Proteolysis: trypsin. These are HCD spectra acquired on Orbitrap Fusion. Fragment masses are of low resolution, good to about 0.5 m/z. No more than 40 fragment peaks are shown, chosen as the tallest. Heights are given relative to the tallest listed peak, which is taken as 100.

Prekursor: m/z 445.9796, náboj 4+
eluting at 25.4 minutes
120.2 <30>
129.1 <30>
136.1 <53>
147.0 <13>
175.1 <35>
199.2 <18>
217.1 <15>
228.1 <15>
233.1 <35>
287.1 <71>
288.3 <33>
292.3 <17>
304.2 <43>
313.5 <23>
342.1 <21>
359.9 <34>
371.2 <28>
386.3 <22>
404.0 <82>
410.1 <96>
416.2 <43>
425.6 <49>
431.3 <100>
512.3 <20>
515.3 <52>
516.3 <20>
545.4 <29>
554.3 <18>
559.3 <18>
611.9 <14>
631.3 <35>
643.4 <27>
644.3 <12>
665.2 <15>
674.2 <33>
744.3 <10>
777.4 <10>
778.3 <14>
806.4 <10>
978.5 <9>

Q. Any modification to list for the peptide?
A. None to report.

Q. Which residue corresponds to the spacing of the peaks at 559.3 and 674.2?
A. gap=114.9; residue=aspartate (D); residue mass=115.0

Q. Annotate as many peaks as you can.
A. 175.1 y1 +R, 416.2 y3 +KL, 515.3 y4 +V, 643.4 y5 +Q, 806.4 y6 +Y, 404.0 y6++, 978.5 y8 +GD, 554.3 y9++ +E, 611.9 y10++ +D, 304.2 b2 +FR, 559.3 b5 +PGT, 674.2 b6 +D, 287.1 b2-NH3, 545.4 y9-H2O++ or y14+++, 120.2 immonium F, 136.1 immonium Y, 516.3 y4 iso1, 644.3 y5 iso1

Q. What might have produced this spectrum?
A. FRPGTDEGDYQVKLR (0.99)

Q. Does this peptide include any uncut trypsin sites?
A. Yes: after K13 (1 in all).

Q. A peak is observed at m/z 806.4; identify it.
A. m/z 806.4 is identified as y6, representing the last 6 residues (YQVKLR), charge 1+.